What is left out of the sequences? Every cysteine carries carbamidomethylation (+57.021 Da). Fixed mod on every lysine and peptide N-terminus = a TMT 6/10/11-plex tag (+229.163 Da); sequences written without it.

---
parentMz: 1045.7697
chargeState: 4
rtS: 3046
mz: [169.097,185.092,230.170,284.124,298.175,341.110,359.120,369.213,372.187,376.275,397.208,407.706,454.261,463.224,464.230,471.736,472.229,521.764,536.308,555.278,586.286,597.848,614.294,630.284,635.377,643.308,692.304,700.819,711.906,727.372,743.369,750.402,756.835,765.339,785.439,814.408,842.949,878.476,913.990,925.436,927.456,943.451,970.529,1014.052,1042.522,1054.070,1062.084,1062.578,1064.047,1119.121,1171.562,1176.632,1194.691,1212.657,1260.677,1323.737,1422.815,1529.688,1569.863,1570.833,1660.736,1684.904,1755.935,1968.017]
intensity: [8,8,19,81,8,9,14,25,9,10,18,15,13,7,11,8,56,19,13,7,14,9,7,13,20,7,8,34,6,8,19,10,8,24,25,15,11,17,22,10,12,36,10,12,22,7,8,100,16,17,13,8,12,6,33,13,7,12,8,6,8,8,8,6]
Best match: SH(ox)CIAEVENDEMPADLPSLAADFVESKDVCK - confident
Modified residues: oxidation on H2
Chemical formula: C170[13C]12H290N41[15N]3O61S3
Theoretical neutral mass: 4179.0419 Da
Mass error: +1.9 ppm
From protein: Albumin (ALB, P02768)
Neutral mass: 4179.050 Da
Peaks accounted for:
ion	m/z
y1+	376.275
y2+	536.308
y3+	635.377
y4+	750.402
y6+	1194.691
y6++	597.848
y7+	1323.737
y8+	1422.815
y8++	711.906
y9+	1569.863
y9++	785.439
y10+	1684.904
y10++	842.949
y11+	1755.935
y11++	878.476
y12++	913.990
y13++	970.529
y14++	1014.052
y15++	1062.578
y16++	1119.121
y17++	1176.632
y19++	1260.677
b3+	630.284
b4+	743.369
b4++	372.187
b5+	814.408
b5++	407.706
b6+	943.451
b6++	472.229
b7+	1042.522
b7++	521.764
b8+	1171.562
b8++	586.286
b9++	643.308
b10++	700.819
b11+	1529.688
b11++	765.339
b12+	1660.736
y15-NH3++	1054.070
b6-H2O+	925.436
b6-H2O++	463.224
b10-NH3++	692.304
b11-NH3++	756.835
int(PA)	169.097
int(PS)	185.092
int(PAD)	284.124
int(LPS)	298.175
int(END-H2O)	341.110
int(END)	359.120
int(PSLA)	369.213
int(PADL)	397.208
int(PSLAAD)	555.278
cleaved tag	230.170

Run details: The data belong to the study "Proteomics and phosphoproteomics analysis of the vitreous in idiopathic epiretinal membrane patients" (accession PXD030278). The sample was obtained from Homo sapiens. Sample details: material: vitreous humor. For digestion, trypsin was used. Note that the data were acquired on Orbitrap Exploris 480 with HCD fragmentation.